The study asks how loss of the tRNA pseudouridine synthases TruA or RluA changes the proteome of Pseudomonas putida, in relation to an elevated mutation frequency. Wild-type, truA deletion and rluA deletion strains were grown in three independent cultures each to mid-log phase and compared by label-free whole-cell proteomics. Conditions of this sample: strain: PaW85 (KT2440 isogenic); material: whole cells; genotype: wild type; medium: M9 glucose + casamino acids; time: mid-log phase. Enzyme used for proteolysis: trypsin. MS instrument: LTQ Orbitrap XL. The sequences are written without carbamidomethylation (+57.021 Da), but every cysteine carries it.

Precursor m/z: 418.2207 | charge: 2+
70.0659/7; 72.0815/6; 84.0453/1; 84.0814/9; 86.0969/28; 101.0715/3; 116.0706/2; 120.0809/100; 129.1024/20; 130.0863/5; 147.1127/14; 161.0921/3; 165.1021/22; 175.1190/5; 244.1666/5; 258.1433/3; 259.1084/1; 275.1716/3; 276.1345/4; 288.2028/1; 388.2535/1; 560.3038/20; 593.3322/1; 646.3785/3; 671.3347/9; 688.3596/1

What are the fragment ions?
  147.1127 y1
  275.1716 y2
  388.2535 y3
  560.3038 y5
  688.3596 y6
  276.1345 b2
  129.1024 y1-H2O
  130.0863 y1-NH3
  258.1433 y2-NH3
  671.3347 y6-NH3
  259.1084 b2-NH3
  84.0453 imm Q-NH3
  84.0814 imm K-NH3
  86.0969 imm L/I
  101.0715 imm Q
  120.0809 imm F

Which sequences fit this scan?
FQGDLQK (99%)

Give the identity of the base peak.
Peak at m/z 120.0809, assigned imm F: the immonium ion of phenylalanine.